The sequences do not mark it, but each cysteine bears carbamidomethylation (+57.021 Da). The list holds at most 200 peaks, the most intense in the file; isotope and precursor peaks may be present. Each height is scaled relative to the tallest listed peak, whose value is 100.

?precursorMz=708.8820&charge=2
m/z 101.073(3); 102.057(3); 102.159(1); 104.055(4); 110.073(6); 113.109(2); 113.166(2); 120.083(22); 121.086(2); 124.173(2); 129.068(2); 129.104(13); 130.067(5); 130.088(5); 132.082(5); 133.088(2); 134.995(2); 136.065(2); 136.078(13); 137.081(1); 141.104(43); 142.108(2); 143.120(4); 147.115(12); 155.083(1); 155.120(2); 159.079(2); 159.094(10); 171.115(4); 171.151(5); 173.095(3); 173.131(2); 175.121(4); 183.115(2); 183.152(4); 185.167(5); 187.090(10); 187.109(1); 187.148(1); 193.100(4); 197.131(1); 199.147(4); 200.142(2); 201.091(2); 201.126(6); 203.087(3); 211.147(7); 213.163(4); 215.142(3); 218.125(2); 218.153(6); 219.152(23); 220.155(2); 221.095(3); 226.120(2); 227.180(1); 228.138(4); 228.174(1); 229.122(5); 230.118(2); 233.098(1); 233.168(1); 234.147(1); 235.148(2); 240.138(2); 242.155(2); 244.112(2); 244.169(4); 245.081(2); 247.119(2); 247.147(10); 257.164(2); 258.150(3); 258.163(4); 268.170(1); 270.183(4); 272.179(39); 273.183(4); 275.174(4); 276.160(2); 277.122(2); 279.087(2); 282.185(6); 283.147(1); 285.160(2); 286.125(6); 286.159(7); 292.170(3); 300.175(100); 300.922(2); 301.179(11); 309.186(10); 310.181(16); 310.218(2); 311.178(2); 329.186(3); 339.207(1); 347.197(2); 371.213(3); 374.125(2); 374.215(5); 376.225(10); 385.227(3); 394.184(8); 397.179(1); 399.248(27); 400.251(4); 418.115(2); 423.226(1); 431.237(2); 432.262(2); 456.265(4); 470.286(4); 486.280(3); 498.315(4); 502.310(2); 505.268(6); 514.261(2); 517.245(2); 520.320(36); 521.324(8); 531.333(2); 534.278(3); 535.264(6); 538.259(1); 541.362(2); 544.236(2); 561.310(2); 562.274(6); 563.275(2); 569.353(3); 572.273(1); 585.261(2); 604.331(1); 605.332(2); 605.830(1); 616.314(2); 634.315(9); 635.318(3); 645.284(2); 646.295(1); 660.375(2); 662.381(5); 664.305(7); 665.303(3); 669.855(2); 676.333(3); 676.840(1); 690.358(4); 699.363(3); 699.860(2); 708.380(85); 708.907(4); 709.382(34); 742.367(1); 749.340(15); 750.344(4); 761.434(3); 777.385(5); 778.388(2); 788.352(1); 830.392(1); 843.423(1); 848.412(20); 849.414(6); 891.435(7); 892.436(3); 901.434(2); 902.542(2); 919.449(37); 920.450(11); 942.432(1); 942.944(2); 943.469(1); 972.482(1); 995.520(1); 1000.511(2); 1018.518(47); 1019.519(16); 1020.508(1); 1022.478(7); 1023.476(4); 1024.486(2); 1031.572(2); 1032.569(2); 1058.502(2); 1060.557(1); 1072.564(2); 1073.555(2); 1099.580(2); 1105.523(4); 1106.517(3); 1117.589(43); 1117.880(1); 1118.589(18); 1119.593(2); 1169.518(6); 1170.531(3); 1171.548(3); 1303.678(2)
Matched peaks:
- 147.12: y1
- 275.17: y2
- 376.23: y3
- 505.27: y4
- 634.32: y5
- 749.34: y6
- 848.41: y7
- 919.45: y8
- 1018.52: y9
- 1117.59: y10
- 1303.68: y11
- 300.18: b2
- 399.25: b3
- 498.32: b4
- 569.35: b5
- 129.10: y1-H2O
- 130.09: y1-NH3
- 257.16: y2-H2O
- 258.15: y2-NH3
- 901.43: y8-H2O
- 1000.51: y9-H2O
- 1099.58: y10-H2O
- 272.18: a2
- 143.12: internal VA-CO
- 171.12: internal VA
- 171.15: internal VV-CO
- 199.15: internal VV
- 230.12: internal TQ
- 245.08: internal DE
- 258.16: internal WV-CO
- 270.18: internal VVA
- 286.16: internal WV
- 374.13: internal DEE
- 385.23: internal WVV
- 456.27: internal WVVA
- 101.07: imm Q
- 102.06: imm E
- 159.09: imm W
- 273.18: a2 isotope
- 301.18: b2 isotope
- 400.25: b3 isotope
- 635.32: y5 isotope
- 750.34: y6 isotope
- 849.41: y7 isotope
- 920.45: y8 isotope
- 1019.52: y9 isotope
- 1118.59: y10 isotope
- 1119.59: y10 2nd isotope
Best candidate: IWVVAVDEETQK
Posterior probability: 99%
Precursor error: +14.0 ppm
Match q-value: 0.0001
Protein's organism: Brochothrix thermosphacta
Residues whose order the peaks leave open: none
Further peaks fit a co-eluting peptide: FVM[+15.9949]MNIEGMEAK [z=2] - y2 218.15, b2 247.15, y3 347.20, b3 394.18, y5 535.26, y6 664.31, y8 891.44, y9 1022.48, y10 1169.52

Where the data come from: Protease: trypsin. Acquisition details: instrument Q Exactive HF-X, fragmentation HCD.